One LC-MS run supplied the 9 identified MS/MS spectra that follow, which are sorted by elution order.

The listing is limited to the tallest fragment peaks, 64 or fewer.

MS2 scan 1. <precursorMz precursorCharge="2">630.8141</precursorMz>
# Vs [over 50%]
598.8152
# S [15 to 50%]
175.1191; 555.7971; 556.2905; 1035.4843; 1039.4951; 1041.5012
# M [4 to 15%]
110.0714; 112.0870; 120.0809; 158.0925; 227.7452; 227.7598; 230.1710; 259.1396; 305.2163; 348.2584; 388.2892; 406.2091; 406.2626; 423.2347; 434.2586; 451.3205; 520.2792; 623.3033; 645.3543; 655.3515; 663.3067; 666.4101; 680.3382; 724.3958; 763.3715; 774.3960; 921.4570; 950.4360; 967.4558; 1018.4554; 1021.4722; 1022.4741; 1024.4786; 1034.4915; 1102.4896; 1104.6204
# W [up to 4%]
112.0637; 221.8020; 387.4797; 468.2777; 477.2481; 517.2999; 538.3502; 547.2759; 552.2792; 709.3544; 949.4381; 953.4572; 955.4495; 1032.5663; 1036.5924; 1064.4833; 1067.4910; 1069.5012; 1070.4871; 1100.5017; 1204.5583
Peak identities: 112.09 immonium R-NH3, 120.08 immonium F, 158.09 y1-NH3, 175.12 y1, 259.14 y2-NH3, 305.22 intact tag, 406.21 y3-NH3, 406.26 a1, 423.23 y3, 434.26 b1, 552.28 y4, 598.82 precursor-CH4SO 2+, 645.35 b3-CH4SO, 663.31 y5-NH3, 680.34 y5, 709.35 b3, 763.37 y6-CH4SO, 774.40 b4-CH4SO, 967.46 b5-H2O
Match: [TMTpro]-EM[Oxidation]QEFTR (98%)
Modifications: a TMTpro tag on the N-terminus and oxidation on M2
Protein match: HIRA-interacting protein 3 (HIRIP3, Q9BW71)
Taxon: Homo sapiens
Residues the ladder does not order: F5-T6

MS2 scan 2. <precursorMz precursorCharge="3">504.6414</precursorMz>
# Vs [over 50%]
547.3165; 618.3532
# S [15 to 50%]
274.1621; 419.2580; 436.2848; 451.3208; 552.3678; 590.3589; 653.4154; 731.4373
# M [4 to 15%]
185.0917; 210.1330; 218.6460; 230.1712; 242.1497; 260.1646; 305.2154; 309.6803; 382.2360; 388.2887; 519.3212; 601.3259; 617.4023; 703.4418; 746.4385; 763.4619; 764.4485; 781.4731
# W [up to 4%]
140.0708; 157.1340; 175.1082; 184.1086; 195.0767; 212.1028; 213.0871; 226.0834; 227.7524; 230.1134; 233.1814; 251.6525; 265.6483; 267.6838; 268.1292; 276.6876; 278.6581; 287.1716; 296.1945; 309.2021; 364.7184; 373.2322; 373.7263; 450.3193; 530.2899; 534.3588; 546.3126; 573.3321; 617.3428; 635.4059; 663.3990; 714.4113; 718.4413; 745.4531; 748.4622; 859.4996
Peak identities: 212.10 internal QT-H2O, 230.11 internal QT, 242.15 internal LQ, 267.68 y2-H2O 2+, 276.69 y2 2+, 305.22 intact tag, 382.24 y4-H2O 2+, 419.26 b1, 451.32 y1, 519.32 a2, 530.29 b2-NH3, 534.36 y2-H2O, 547.32 b2, 552.37 y2, 590.36 a3, 601.33 b3-NH3, 618.35 b3, 635.41 y3-H2O, 653.42 y3, 703.44 a4, 714.41 b4-NH3, 731.44 b4, 763.46 y4-H2O, 764.45 y4-NH3, 781.47 y4, 859.50 b5
Match: [TMTpro]-NQALQTTK[TMTpro] (99%)
Modifications: a TMTpro tag on the N-terminus and a TMTpro tag on K8
Protein match: C2 domain-containing protein 5 (C2CD5, Q86YS7)
Taxon: Homo sapiens
Residues the ladder does not order: none

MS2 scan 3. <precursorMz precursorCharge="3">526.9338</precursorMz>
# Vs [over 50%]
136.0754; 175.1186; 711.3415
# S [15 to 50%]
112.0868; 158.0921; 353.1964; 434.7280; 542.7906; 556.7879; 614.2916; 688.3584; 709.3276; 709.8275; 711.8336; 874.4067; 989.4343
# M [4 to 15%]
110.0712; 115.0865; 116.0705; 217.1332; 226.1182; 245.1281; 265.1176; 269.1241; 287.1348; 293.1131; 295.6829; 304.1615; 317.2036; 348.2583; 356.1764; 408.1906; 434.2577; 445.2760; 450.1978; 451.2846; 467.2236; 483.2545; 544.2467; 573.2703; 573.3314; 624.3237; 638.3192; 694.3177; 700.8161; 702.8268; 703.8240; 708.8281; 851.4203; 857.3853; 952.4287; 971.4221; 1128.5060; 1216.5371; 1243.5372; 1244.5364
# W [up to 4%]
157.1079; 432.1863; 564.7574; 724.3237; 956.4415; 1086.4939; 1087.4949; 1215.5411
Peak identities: 112.09 immonium R-NH3, 136.08 immonium Y, 157.11 y1-H2O, 158.09 y1-NH3, 175.12 y1, 217.13 internal PF-CO, 245.13 internal PF, 265.12 internal YE-CO, 287.13 y2-NH3, 293.11 internal YE, 295.68 b2 2+, 304.16 y2, 353.20 b3 2+, 356.18 y5 2+, 408.19 internal YPF, 434.26 b1, 434.73 b4 2+, 450.20 y3-NH3, 467.22 y3, 483.25 b5 2+, 556.79 b6 2+, 564.76 y8-NH3 2+, 573.27 y8 2+, 573.33 b2-NH3, 614.29 y4, 638.32 b7 2+, 688.36 b3-NH3, 694.32 y5-NH3, 711.34 y5, 851.42 b4-NH3, 857.39 y6-NH3, 874.41 y6, 971.42 y7-H2O, 989.43 y7, 1128.51 y8-NH3
Match: [TMTpro]-ERDYPFYER (99%)
Modifications: a TMTpro tag on the N-terminus
Protein match: RNA-binding protein 15 (RBM15, Q96T37)
Taxon: Homo sapiens
Residues the ladder does not order: none

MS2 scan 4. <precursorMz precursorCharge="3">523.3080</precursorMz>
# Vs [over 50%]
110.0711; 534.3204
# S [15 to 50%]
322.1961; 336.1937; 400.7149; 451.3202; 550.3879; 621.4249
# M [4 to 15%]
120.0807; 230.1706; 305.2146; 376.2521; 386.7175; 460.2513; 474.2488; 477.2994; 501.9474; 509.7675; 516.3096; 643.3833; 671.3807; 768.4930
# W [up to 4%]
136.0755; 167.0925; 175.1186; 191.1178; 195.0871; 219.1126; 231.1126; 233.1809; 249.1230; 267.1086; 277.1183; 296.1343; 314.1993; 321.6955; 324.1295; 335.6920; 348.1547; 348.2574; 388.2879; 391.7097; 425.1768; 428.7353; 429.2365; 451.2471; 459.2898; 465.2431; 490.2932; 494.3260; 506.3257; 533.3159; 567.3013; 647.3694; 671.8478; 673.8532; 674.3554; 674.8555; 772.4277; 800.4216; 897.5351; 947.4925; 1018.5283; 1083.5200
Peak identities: 110.07 immonium H, 120.08 immonium F, 167.09 internal GH-CO, 191.12 internal FA-CO, 195.09 internal GH, 219.11 internal FA, 249.12 internal EF-CO, 267.11 internal HE, 277.12 internal EF, 296.13 internal TGH, 305.21 intact tag, 324.13 internal GHE, 336.19 b4 2+, 348.15 internal EFA, 348.26 a1, 376.25 b1, 391.71 b5-H2O 2+, 400.71 b5 2+, 425.18 internal TGHE, 451.32 y1, 459.29 b2-H2O, 465.24 b6-H2O 2+, 474.25 b6 2+, 477.30 b2, 506.33 a3, 509.77 b7 2+, 516.31 b3-H2O, 534.32 b3, 550.39 y2, 621.42 y3, 643.38 a4, 671.38 b4, 768.49 y4, 772.43 a5, 800.42 b5, 897.54 y5, 947.49 b6, 1018.53 b7
Match: [TMTpro]-ATGHEFAVK[TMTpro] (99%)
Modifications: a TMTpro tag on the N-terminus and a TMTpro tag on K9
Protein match: Phosphorylase b kinase gamma catalytic chain, liver/testis isoform (PHKG2, P15735)
Taxon: Homo sapiens
Residues the ladder does not order: none

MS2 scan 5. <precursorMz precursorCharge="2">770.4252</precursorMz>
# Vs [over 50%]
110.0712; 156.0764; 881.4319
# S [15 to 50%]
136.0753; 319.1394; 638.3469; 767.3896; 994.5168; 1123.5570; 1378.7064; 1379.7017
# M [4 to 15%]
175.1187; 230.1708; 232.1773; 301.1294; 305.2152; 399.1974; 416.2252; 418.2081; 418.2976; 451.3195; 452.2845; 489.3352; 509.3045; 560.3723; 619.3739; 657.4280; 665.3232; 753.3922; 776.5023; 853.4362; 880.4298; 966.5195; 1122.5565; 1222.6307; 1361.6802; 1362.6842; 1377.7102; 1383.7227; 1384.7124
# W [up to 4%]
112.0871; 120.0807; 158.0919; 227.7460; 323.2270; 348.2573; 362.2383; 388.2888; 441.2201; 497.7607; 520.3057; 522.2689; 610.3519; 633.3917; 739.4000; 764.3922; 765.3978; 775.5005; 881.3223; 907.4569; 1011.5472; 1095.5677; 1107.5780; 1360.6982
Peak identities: 112.09 immonium R-NH3, 120.08 immonium F, 158.09 y1-NH3, 175.12 y1, 305.22 intact tag, 399.20 y4-NH3, 416.23 y4, 520.31 b2, 633.39 b3, 907.46 y9, 994.52 b7-NH3, 1011.55 b7, 1107.58 y11
Match: [TMTpro]-QSISFSGLPSGR (90%)
Modifications: a TMTpro tag on the N-terminus
Protein match: mRNA decay activator protein ZFP36 (ZFP36, P26651)
Taxon: Homo sapiens
Residues the ladder does not order: S4-G7, P9-G11

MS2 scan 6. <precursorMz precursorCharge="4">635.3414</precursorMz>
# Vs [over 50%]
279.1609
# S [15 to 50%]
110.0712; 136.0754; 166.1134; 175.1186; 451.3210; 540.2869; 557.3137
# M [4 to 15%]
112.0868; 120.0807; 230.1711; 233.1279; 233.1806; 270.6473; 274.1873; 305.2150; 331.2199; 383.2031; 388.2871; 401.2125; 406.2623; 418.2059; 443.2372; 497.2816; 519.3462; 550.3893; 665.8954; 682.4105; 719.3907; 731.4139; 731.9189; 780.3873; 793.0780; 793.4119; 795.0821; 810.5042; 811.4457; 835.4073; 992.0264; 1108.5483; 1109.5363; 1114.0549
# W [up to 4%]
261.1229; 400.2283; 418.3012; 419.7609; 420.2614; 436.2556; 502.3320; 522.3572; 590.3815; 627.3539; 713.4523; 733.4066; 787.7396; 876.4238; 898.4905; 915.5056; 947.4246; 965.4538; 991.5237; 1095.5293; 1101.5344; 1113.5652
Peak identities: 112.09 immonium R-NH3, 136.08 immonium Y, 166.11 y2 2+, 175.12 y1, 270.65 y4-NH3 2+, 279.16 y4 2+, 305.22 intact tag, 331.22 y2, 383.20 internal PER, 406.26 b1, 418.21 y6 2+, 443.24 y3-NH3, 519.35 b2, 540.29 y4-NH3, 557.31 y4, 665.90 b6 2+, 682.41 b3, 731.41 b7 2+, 731.92 b7 2+ iso1, 811.45 b4, 835.41 y6, 898.49 b5, 947.42 y7-NH3, 991.52 b11 2+, 992.03 b11 2+ iso1
Match: [TMTpro]-TIYESK[TMTpro]MIEYDPERR (99%)
Modifications: a TMTpro tag on the N-terminus and a TMTpro tag on K6
Protein match: H/ACA ribonucleoprotein complex subunit DKC1 (DKC1, O60832)
Taxon: Homo sapiens
Residues the ladder does not order: I8-E9, Y10-D11, P12-E13

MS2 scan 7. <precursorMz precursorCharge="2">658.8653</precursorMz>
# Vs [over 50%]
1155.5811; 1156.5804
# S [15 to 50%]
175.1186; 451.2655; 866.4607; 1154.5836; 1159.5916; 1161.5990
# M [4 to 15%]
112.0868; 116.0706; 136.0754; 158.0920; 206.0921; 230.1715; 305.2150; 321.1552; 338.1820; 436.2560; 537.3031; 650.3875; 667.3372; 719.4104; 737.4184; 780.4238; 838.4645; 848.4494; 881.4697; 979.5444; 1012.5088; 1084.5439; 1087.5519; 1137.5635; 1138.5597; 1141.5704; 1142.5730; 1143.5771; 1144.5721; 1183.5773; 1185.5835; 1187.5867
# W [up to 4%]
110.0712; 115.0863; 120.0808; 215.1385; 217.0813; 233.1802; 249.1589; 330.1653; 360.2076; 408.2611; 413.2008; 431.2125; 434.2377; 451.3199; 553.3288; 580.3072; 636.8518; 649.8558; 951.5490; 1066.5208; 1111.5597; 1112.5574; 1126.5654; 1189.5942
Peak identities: 112.09 immonium R-NH3, 136.08 immonium Y, 158.09 y1-NH3, 175.12 y1, 305.22 intact tag, 321.16 y2-NH3, 330.17 internal LSE, 338.18 y2, 408.26 a1, 431.21 internal TLSE, 434.24 y3-NH3, 436.26 b1, 451.27 y3, 537.30 b2, 580.31 y4, 649.86 precursor-H2O 2+, 650.39 b3, 667.34 y5, 719.41 b4-H2O, 737.42 b4, 780.42 y6, 838.46 a5, 848.45 b5-H2O, 866.46 b5, 881.47 y7, 951.55 a6, 979.54 b6
Match: [TMTpro]-MTLSEIYR (99%)
Modifications: a TMTpro tag on the N-terminus
Protein match: Forkhead box protein J2 (FOXJ2, Q9P0K8)
Taxon: Homo sapiens
Residues the ladder does not order: none

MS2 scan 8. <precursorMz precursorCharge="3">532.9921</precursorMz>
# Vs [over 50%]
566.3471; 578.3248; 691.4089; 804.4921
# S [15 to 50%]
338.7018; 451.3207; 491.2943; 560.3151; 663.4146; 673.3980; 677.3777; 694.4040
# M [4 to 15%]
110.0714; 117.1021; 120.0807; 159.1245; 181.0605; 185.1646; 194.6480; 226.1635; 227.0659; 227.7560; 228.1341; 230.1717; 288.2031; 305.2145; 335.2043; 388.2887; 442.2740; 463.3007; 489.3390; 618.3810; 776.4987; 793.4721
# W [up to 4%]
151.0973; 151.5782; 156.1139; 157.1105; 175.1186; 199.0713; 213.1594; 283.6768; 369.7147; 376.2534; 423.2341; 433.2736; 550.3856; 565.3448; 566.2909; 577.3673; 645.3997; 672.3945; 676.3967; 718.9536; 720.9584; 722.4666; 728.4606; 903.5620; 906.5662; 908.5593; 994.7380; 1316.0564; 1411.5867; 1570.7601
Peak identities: 185.16 internal LV-CO, 213.16 internal LV, 226.16 y1 2+, 228.13 internal VQ, 283.68 y2 2+, 305.21 intact tag, 338.70 y3-H2O 2+, 451.32 y1, 463.30 a1, 491.29 b1, 560.32 b2-H2O, 566.35 y2, 578.32 b2, 663.41 a3, 673.40 b3-H2O, 676.40 y3-H2O, 677.38 y3-NH3, 691.41 b3, 694.40 y3, 776.50 a4, 793.47 y4, 804.49 b4, 903.56 b5
Match: [TMTpro]-WSLLVQDK[TMTpro] (99%)
Modifications: a TMTpro tag on the N-terminus and a TMTpro tag on K8
Protein match: Protein NYNRIN (NYNRIN, Q9P2P1)
Taxon: Homo sapiens
Residues the ladder does not order: none

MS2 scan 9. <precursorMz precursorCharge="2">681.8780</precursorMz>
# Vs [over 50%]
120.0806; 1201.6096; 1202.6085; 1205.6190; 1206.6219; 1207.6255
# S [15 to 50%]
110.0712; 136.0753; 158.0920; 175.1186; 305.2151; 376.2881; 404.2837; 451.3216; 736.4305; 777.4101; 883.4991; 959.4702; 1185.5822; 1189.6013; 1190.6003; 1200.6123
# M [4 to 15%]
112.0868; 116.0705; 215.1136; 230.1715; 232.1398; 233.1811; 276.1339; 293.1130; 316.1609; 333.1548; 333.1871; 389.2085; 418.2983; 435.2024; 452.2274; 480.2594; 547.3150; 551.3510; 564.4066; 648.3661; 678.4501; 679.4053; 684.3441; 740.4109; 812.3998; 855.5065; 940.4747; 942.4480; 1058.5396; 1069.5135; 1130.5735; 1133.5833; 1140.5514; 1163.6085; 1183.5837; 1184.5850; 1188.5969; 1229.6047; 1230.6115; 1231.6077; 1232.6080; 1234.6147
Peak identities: 112.09 immonium R-NH3, 120.08 immonium F, 158.09 y1-NH3, 175.12 y1, 215.11 y2-NH3, 232.14 y2, 305.22 intact tag, 316.16 y3-NH3, 333.15 internal FQG, 333.19 y3, 376.29 a1, 404.28 b1, 480.26 y4, 551.35 b2, 679.41 b3, 684.34 y6, 736.43 b4, 812.40 y7, 855.51 a5, 883.50 b5, 942.45 y8-NH3, 959.47 y8
Match: [TMTpro]-VFQGFFTGR (99%)
Modifications: a TMTpro tag on the N-terminus
Protein match: Kinesin-like protein KIF20A (KIF20A, O95235)
Taxon: Homo sapiens
Residues the ladder does not order: none

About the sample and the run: Sample organism: Homo sapiens. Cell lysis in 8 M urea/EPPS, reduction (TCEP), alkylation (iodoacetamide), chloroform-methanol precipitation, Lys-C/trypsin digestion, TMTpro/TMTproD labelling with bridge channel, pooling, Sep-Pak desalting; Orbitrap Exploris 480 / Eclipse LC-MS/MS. Conditions of this sample: material: cells. The protein sample was treated with trypsin for digestion. Ions fragmented via HCD.